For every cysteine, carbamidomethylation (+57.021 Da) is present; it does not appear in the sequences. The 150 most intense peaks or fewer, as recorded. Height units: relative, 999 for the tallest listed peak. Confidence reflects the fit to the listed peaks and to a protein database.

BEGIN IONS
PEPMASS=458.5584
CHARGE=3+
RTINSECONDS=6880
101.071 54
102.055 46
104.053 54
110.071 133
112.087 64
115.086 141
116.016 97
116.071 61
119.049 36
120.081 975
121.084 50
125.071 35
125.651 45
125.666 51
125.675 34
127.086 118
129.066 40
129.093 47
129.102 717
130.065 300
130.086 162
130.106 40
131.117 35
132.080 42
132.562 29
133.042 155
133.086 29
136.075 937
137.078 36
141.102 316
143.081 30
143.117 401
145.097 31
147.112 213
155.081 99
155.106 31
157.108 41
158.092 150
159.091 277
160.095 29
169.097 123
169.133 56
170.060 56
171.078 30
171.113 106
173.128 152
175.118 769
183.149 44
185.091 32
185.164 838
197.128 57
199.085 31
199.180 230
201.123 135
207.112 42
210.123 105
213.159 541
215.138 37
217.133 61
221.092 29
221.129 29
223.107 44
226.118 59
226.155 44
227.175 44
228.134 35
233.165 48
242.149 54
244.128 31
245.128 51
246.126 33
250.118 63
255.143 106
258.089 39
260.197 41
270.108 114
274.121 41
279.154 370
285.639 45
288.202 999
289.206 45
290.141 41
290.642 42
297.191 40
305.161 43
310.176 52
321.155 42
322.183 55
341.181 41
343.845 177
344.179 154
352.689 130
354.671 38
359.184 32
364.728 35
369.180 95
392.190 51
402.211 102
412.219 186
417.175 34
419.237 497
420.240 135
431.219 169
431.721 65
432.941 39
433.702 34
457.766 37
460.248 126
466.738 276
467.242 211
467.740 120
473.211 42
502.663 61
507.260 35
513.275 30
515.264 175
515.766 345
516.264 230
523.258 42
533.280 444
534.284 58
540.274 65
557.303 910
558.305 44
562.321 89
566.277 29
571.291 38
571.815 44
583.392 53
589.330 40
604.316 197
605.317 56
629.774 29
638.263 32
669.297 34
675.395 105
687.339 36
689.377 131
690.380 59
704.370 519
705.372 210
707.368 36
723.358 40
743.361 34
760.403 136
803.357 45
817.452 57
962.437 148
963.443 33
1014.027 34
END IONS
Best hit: APKDPCTANPFR
Match confidence: firm, 99%
Modifications: only the fixed ones
Calculated monoisotopic mass: 1372.6558 Da
Explained intensity: 25%
Cleavages seen: 10 of 11
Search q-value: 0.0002
Specificity: one end was not made by the enzyme
What each peak is:
175.118  y1 +R
322.183  y2 +F
419.237  y3 +P
210.123  y3++
533.280  y4 +N
604.316  y5 +A
962.437  y8 +PCT
169.097  b2 +AP
297.191  b3 +K
412.219  b4 +D
255.143  b5++ +P
669.297  b6 +C
157.108  y1-H2O
158.092  y1-NH3
305.161  y2-NH3
402.211  y3-NH3
473.211  y8-NH3++
141.102  a2
341.181  int PKD
112.087  imm(R-NH3)
120.081  imm(F)
133.042  imm(C(cam))
121.084  imm(F) isotope
420.240  y3 isotope
534.284  y4 isotope
605.317  y5 isotope
963.443  y8 isotope

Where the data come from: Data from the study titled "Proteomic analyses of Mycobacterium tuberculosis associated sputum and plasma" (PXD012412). Species in the dataset: Mycobacterium tuberculosis and Homo sapiens. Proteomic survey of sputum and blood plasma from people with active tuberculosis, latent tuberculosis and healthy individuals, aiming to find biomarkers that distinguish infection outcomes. Recorded for this sample: extract: FASP tryptic digest. Cleavage enzyme: trypsin. Instrument = Q Exactive; fragmentation = HCD.